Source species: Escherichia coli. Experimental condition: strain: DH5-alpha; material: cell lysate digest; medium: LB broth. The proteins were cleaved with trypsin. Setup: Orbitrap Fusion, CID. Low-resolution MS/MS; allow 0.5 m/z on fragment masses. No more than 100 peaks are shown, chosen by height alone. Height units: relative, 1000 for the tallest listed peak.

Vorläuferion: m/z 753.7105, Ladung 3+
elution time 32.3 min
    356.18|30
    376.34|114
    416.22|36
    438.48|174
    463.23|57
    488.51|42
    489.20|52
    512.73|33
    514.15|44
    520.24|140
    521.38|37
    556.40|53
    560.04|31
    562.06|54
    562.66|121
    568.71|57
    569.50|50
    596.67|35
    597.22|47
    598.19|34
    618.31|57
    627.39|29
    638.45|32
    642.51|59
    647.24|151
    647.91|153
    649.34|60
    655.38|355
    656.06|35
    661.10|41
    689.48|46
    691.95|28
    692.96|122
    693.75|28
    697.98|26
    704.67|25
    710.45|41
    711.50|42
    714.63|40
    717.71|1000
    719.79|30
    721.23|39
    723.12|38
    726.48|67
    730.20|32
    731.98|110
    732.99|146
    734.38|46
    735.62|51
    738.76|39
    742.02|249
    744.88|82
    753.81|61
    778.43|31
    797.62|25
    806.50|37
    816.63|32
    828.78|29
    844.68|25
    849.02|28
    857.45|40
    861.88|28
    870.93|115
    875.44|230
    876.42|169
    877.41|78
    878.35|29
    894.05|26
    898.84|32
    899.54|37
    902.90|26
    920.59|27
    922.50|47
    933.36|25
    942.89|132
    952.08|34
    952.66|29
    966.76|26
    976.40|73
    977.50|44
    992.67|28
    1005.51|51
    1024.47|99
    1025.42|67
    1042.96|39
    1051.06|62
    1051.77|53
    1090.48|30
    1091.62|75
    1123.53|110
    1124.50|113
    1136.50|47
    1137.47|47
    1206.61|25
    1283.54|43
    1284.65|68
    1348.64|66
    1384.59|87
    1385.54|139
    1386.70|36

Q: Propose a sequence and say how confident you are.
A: {"[+229.1629]-QAEGDFFVC[+57.0215]TPEEGSK[+229.1629]": "99%"}

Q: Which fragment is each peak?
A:
y1 376.34
y2 463.23
y3 520.24
y4 649.34
y5 778.43
y6 875.44
y6(2+) 438.48
y7 976.40
y8 1136.50
y8(2+) 568.71
y9(2+) 618.31
y10(2+) 691.95
b7 1024.47
b8 1123.53
b8(2+) 562.66
b9 1283.54
b10 1384.59
b10(2+) 692.96
y6-H2O 857.45
y3 13C 521.38
y7 13C 977.50
b7 13C 1025.42

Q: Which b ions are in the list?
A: b7, b8, b9 and b10.

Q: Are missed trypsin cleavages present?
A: It has none.

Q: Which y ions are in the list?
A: y1, y2, y3, y4, y5, y6, y7, y8, y9 and y10.

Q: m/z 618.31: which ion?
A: The ion y9(2+) accounts for m/z 618.31: the last 9 residues (VCTPEEGSK), charge 2+.